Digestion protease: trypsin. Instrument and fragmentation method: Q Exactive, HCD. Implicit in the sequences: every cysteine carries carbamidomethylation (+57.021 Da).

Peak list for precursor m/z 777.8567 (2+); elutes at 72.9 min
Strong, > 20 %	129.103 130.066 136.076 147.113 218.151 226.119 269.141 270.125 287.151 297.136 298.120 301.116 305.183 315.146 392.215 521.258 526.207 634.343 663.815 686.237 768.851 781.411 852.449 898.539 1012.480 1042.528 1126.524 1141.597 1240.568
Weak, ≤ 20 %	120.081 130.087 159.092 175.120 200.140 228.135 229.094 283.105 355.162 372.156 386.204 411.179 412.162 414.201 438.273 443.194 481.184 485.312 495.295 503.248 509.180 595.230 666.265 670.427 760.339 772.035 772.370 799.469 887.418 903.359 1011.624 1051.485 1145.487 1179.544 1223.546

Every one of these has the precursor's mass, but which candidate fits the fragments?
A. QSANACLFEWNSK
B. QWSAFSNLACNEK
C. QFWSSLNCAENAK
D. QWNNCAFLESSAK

It is D, QWNNCAFLESSAK.

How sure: 0.99
Fragment annotation:
ion	m/z
parent-H2O^2+	768.851
y4	392.215
y8	852.449
y11	1240.568
a2	287.151
y7	781.411
y6	634.343
y5	521.258
y1	147.113
y9	1012.480
y1-H2O	129.103
b2-NH3	298.120
y10	1126.524
y3	305.183
b2-H2O	297.136
b5-NH3	686.237
b2	315.146
b4-NH3	526.207
y2	218.151
Imm-W	159.092
Imm-F	120.081
b3-NH3	412.162
y1-NH3	130.087
b7-H2O	903.359
y5-H2O	503.248
b3-H2O	411.179
int(NN)	229.094
y2-H2O	200.140
y11-NH3	1223.546
b9-H2O	1145.487